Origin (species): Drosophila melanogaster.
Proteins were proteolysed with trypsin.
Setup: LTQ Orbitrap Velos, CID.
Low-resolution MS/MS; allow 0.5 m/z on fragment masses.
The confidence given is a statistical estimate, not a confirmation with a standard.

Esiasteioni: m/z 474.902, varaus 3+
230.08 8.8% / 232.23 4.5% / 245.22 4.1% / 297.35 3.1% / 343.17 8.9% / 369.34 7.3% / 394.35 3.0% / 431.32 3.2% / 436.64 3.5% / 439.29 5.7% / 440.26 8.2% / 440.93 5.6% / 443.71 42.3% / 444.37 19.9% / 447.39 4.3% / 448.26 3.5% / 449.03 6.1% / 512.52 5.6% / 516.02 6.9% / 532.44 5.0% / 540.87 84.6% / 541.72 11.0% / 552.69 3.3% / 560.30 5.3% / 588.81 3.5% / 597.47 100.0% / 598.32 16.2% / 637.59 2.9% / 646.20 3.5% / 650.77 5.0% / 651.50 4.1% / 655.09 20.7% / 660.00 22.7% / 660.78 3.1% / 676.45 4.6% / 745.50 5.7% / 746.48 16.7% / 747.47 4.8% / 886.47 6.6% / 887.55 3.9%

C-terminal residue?
R (arginine).

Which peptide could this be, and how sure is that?
NDLGHPLC[+57.0215]NNLR
Confidence in the match: 0.99

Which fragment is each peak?
b2 = 230.08 | b3 = 343.17 | y7^2 = 443.71 | y8^2 = 512.52 | y9^2 = 540.87 | y10^2 = 597.47 | y11^2 = 655.09 | y5 = 676.45 | y7 = 886.47 | y7 13C = 887.55